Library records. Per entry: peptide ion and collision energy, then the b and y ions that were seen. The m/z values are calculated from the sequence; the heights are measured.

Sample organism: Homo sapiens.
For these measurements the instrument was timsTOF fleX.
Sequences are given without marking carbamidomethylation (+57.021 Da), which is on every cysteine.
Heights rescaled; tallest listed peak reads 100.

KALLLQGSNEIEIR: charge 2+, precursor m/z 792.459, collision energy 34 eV
417.246	68	y3
426.307	78	b4
539.392	92	b5
667.450	75	b6
724.472	75	b7
860.447	68	y7
917.469	61	y8
1045.527	85	y9
1054.589	64	b10
1158.611	76	y10
1271.695	80	y11
1296.716	93	b12
1455.817	100	y13

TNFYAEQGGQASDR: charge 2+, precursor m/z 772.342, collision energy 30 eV
448.215	90	y4
526.230	19	b4
633.295	53	y6
690.317	63	y7
818.375	43	y8
854.368	43	b7
947.418	100	y9
1018.455	48	y10
1096.469	40	b10
1181.518	49	y11
1369.566	29	b13

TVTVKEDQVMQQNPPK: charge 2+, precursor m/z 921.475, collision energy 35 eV
341.218	35	y3
455.261	54	y4
658.377	94	b6
773.404	100	b7
1069.546	39	y9
1441.710	11	y12
1501.732	33	b13

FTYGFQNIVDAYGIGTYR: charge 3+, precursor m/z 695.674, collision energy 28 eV
338.182	68	y2
439.230	99	y3
469.208	47	b4
496.251	76	y4
609.336	50	y5
666.357	76	y6
829.420	26	y7
858.378	59	b7
971.462	24	b8
1015.484	63	y9
1070.531	72	b9
1256.595	100	b11